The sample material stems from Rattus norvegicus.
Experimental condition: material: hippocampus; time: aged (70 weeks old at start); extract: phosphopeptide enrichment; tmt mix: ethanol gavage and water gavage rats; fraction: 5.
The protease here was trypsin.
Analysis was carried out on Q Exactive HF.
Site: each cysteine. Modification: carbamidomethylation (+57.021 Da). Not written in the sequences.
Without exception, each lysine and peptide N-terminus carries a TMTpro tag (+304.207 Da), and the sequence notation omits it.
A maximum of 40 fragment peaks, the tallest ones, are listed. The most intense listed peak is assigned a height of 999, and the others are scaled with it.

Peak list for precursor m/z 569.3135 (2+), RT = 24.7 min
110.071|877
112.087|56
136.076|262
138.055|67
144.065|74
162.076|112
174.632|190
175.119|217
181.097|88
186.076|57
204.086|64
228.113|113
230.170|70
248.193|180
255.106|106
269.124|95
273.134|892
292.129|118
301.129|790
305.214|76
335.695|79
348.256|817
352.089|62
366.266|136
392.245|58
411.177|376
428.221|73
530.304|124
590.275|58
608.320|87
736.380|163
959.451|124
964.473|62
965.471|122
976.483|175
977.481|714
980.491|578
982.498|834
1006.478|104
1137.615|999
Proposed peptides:
#1 SSEQLNR [90%]
PTMs: only the fixed ones
Elemental formula: C40[13C]7H81N13[15N]2O17
Theoretical neutral mass: 1136.6110 Da
Precursor mass error: +1.2 ppm
Explained intensity: 17%
Order taken from the database: S2-E3, L5-N6
Peak identities:
* 175.12 = y1
* 530.30 = y4
* 392.25 = b1
* 608.32 = b3
* 736.38 = b4
* 1137.62 = parent
* 112.09 = immonium R-NH3
* 305.21 = whole tag